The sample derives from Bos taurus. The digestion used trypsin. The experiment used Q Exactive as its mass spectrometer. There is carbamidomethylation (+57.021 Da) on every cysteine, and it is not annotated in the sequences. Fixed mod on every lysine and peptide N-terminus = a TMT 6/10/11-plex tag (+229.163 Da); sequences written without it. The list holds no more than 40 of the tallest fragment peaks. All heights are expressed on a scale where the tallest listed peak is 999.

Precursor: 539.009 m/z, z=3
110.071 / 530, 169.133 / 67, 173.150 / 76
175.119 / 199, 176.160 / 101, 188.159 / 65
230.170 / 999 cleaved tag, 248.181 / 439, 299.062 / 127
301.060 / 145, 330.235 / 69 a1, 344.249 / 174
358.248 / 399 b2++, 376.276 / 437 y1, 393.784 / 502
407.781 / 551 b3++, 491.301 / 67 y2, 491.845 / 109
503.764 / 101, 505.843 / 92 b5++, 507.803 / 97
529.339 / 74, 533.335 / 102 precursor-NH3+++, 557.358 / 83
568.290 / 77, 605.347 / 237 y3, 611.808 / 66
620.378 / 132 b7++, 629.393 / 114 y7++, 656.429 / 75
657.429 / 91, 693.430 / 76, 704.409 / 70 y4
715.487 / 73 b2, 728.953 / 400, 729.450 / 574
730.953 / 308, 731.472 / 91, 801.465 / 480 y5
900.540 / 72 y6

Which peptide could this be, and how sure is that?
1. QKVPVNDK 0.99

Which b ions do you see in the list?
b2, b3, b5 and b7.

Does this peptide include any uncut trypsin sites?
1 missed: after K2.

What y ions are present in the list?
y1, y2, y3, y4, y5, y6 and y7.